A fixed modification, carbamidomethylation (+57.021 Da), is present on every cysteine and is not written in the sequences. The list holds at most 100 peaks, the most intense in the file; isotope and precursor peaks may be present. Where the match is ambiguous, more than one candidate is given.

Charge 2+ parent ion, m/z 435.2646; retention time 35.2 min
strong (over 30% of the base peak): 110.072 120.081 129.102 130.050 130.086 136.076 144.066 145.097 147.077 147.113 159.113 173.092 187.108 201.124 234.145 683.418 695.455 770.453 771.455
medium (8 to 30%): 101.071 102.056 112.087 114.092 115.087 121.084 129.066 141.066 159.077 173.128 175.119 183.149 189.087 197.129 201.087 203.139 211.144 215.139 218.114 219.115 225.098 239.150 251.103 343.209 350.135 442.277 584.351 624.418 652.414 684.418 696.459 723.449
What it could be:
1. VSVRPLAQ: 99%
Modifications: none
Formula: C38H68N12O11
Calculated mass: 868.5131 Da
Share of listed intensity explained: 42%
Bonds covered: 6 of 7
Protein: Cartilage oligomeric matrix protein (COMP, F6U3D3)
Matched peaks: 147.08 = y1 | 770.45 = y7 | 130.05 = y1-NH3 | 771.46 = y7 13C | 695.46 = a7 | 159.11 = a2 | 683.42 = y6 | 187.11 = b2 | 101.07 = immonium Q | 624.42 = a6 | 723.45 = b7 | 343.21 = internal SVR | 652.41 = b6 | 112.09 = immonium R-NH3 | 584.35 = y5 | 218.11 = y2 | 442.28 = b4 | 696.46 = a7 13C | 129.07 = y1-H2O | 684.42 = y6 13C | 201.09 = y2-NH3

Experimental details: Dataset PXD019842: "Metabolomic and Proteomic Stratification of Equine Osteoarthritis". Sample source (organism): Equus caballus. Sample details: material: synovial fluid; extract: ProteoMiner depleted. Proteins were cut into peptides with trypsin. The instrument in this experiment was Q Exactive.